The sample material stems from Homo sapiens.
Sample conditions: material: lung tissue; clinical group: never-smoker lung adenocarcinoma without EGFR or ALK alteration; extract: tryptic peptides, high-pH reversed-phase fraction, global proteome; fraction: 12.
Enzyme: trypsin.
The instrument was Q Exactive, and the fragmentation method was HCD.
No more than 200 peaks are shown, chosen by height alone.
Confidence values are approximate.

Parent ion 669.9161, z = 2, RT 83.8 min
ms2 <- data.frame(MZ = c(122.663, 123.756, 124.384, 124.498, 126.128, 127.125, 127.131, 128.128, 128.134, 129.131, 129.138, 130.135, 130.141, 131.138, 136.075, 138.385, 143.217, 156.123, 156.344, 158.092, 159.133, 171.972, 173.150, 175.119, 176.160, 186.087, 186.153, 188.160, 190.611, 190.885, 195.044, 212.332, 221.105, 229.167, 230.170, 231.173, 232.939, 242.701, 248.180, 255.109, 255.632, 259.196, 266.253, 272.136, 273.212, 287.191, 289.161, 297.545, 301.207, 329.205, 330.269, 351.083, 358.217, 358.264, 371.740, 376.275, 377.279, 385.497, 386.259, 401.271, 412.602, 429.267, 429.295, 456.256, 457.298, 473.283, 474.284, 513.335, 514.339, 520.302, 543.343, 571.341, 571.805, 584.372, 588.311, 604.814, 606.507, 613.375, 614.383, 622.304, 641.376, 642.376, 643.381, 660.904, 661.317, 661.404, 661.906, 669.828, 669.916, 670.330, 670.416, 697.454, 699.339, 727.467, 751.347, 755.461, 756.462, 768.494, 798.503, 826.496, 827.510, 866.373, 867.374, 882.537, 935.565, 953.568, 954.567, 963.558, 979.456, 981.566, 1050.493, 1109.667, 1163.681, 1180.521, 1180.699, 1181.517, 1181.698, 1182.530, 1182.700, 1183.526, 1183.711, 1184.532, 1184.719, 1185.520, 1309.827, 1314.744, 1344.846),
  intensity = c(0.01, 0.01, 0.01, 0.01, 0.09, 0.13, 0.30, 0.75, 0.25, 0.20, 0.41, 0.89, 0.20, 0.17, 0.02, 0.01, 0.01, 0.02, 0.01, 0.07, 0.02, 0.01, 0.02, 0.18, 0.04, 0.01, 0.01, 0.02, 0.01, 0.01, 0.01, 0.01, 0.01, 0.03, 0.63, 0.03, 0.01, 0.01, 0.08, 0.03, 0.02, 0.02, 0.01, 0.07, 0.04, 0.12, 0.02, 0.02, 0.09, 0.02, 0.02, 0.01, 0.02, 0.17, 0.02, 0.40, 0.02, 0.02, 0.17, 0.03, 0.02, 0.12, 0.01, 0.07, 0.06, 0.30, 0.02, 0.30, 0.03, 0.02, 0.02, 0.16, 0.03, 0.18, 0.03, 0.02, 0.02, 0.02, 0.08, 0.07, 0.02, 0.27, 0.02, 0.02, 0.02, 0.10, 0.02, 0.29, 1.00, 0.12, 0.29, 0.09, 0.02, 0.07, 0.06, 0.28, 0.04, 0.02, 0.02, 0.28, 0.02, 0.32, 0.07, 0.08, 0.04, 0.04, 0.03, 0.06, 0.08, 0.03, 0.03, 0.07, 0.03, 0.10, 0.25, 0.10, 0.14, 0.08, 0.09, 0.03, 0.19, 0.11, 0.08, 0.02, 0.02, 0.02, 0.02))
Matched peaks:
| m/z | ion |
|---|---|
| 669.916 | precursor^2 |
| 130.135 | reporter |
| 128.128 | reporter |
| 230.170 | tag ion |
| 129.138 | reporter |
| 376.275 | y1 |
| 127.131 | reporter |
| 513.335 | y2 |
| 670.416 | precursor^2 M+1 |
| 826.496 | b7 |
| 755.461 | b6 |
| 642.376 | b5 |
| 128.134 | reporter |
| 130.141 | reporter |
| 129.131 | reporter |
| 584.372 | y3 |
| 131.138 | reporter |
| 358.264 | a2 |
| 386.259 | b2 |
| 571.341 | b4 |
| 127.125 | reporter |
| 287.191 | b1 |
| 661.404 | precursor-17^2 |
| 126.128 | reporter |
| 697.454 | y4 |
| 614.383 | a5 |
| 882.537 | y6 |
| 727.467 | a6 |
| 158.092 | int(AN-28) |
| 963.558 | b8 |
| 457.298 | b3 |
| 935.565 | a8 |
| 953.568 | y7 |
| 756.462 | b6 M+1 |
| 954.567 | y7 M+1 |
| 514.339 | y2 M+1 |
| 231.173 | tag ion M+1 |
| 661.906 | precursor-17^2 M+1 |
| 643.381 | b5 M+1 |
| 543.343 | a4 |
| 259.196 | a1 |
| 798.503 | a7 |
| 660.904 | precursor-18^2 |
| 768.494 | y5 |
| 377.279 | y1 M+1 |
| 186.087 | int(AN) |
Hits:
#1 [+229.1629]-GVANALAHK[+229.1629] - secure
Mods: a TMT 6/10/11-plex tag on the N-terminus and a TMT 6/10/11-plex tag on K9
Theoretical neutral mass: 1337.8185 Da
Share of listed intensity explained: 67%
Bond coverage: 8 of 8
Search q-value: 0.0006
Neutral mass: 1337.818 Da
Termini: one end was not made by the enzyme
Residues the ladder does not order: none